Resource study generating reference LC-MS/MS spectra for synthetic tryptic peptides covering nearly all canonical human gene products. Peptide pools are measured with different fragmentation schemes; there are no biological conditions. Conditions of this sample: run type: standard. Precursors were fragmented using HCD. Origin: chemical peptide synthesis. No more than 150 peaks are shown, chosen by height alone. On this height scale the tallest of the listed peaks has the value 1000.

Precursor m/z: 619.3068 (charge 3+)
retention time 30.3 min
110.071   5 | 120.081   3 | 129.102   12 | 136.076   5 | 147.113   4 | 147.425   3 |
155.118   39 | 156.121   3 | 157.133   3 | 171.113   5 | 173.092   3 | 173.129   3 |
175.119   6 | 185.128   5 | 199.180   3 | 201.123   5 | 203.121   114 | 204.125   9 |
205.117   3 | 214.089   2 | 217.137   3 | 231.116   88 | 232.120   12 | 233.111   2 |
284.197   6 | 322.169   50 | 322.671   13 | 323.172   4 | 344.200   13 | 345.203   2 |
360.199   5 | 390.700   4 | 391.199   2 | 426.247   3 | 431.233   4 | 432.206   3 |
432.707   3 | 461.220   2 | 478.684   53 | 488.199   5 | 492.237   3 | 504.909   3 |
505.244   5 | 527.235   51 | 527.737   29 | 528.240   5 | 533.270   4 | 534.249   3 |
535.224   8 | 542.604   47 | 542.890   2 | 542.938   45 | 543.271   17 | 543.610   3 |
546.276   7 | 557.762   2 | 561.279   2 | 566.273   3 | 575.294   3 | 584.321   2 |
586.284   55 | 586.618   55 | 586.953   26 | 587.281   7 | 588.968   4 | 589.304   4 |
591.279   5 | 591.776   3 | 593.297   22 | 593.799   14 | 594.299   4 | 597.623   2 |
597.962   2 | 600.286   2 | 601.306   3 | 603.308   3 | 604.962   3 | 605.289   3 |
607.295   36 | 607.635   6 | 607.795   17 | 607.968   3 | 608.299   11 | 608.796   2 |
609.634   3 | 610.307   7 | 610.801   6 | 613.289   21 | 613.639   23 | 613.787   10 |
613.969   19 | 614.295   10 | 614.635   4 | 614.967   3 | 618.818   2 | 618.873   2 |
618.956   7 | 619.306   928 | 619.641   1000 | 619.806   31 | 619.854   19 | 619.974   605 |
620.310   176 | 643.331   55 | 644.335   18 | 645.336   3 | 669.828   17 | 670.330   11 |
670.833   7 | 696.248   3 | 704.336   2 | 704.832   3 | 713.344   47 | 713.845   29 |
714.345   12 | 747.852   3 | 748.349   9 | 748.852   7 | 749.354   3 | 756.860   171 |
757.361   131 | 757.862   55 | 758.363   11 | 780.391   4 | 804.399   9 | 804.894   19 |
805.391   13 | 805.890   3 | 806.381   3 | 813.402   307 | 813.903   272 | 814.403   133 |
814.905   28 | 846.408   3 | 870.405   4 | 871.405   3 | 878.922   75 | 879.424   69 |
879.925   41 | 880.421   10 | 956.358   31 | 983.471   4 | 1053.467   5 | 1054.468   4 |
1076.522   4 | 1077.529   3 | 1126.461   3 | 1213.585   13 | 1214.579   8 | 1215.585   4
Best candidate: VMLSSLC[Carbamidomethyl]REHPWQGR
Chance of being right: 0.99
Modifications: carbamidomethylation on C7
Error: +0.2 ppm
Backbone bonds with an ion: 12 of 14
Observed mass: 1854.899 Da
Stretches of unproven order: R8-E9, Q13-G14
Fragment assignments:
- 110.071: immonium H
- 173.129: int. LS-CO
- 175.119: y1+
- 201.123: int. LS
- 203.121: a2+
- 204.125: a2+ 13C
- 231.116: b2+
- 232.120: b2+ 13C
- 322.169: y5++
- 322.671: y5++ 13C
- 323.172: y5++ 13C2
- 344.200: b3+
- 345.203: b3+ 13C
- 360.199: y3+
- 390.700: y6++
- 391.199: y6++ 13C
- 431.233: b4+
- 504.909: y12+++
- 505.244: y12+++ 13C
- 533.270: y8++
- 542.604: y13+++
- 542.938: y13+++ 13C
- 543.271: y13+++ 13C2
- 543.610: y13+++ 13C3
- 546.276: y4+
- 586.284: y14+++
- 586.618: y14+++ 13C
- 586.953: y14+++ 13C2
- 607.295: b10++
- 607.795: b10++ 13C
- 608.299: b10++ 13C2
- 608.796: b10++ 13C3
- 613.289: y9++
- 613.787: y9++ 13C
- 619.306: p+++
- 619.641: p+++ 13C
- 619.974: p+++ 13C2
- 620.310: p+++ 13C3
- 643.331: y5+
- 644.335: y5+ 13C
- 645.336: y5+ 13C2
- 669.828: y10++
- 670.330: y10++ 13C
- 670.833: y10++ 13C2
- 704.336: y11-H2O++
- 704.832: y11-NH3++
- 713.344: y11++
- 713.845: y11++ 13C
- 714.345: y11++ 13C2
- 747.852: y12-H2O++
- 748.349: y12-NH3++
- 748.852: y12-NH3++ 13C
- 749.354: y12-NH3++ 13C2
- 756.860: y12++
- 757.361: y12++ 13C
- 757.862: y12++ 13C2
- 758.363: y12++ 13C3
- 780.391: y6+
- 804.399: y13-H2O++
- 804.894: y13-NH3++
- 805.391: y13-NH3++ 13C
- 805.890: y13-NH3++ 13C2
- 813.402: y13++
- 813.903: y13++ 13C
- 814.403: y13++ 13C2
- 814.905: y13++ 13C3
- 870.405: y14-NH3++
- 878.922: y14++
- 879.424: y14++ 13C
- 879.925: y14++ 13C2
- 880.421: y14++ 13C3
- 1076.522: b9+
- 1077.529: b9+ 13C
- 1213.585: b10+
- 1214.579: b10+ 13C
- 1215.585: b10+ 13C2